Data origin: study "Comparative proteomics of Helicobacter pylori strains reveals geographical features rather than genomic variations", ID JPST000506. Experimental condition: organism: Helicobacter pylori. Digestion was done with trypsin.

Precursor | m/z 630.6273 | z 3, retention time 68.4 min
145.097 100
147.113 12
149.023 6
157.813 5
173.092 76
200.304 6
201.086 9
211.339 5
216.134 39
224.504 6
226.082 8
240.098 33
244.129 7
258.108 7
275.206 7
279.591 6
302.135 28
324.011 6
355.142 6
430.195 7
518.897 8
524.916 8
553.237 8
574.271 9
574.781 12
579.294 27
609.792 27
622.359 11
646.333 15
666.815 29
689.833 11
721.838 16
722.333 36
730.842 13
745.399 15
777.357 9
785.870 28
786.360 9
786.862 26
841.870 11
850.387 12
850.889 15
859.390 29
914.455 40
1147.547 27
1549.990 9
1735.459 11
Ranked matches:
- TAEQQNASDAEVSHM[+15.9949]KK (99%)
PTMs: oxidation on M15
Chemical formula: C75H124N24O31S
Mass error: +0.8 ppm
Backbone bonds with an ion: 10 of 16
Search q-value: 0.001
Assigned peaks: 145.097 (a2), 147.113 (y1), 173.092 (b2), 201.086 (int(AE)), 240.098 (int(EQ-H2O)), 258.108 (int(EQ)), 275.206 (y2), 302.135 (b3), 430.195 (b4), 574.271 (y10²⁺), 609.792 (y11²⁺), 646.333 (y5), 666.815 (y12²⁺), 721.838 (y13-H2O²⁺), 722.333 (y13-NH3²⁺), 730.842 (y13²⁺), 745.399 (y6), 785.870 (y14-H2O²⁺), 786.360 (y14-NH3²⁺), 850.387 (y15-H2O²⁺), 850.889 (y15-NH3²⁺), 859.390 (y15²⁺), 1147.547 (y10)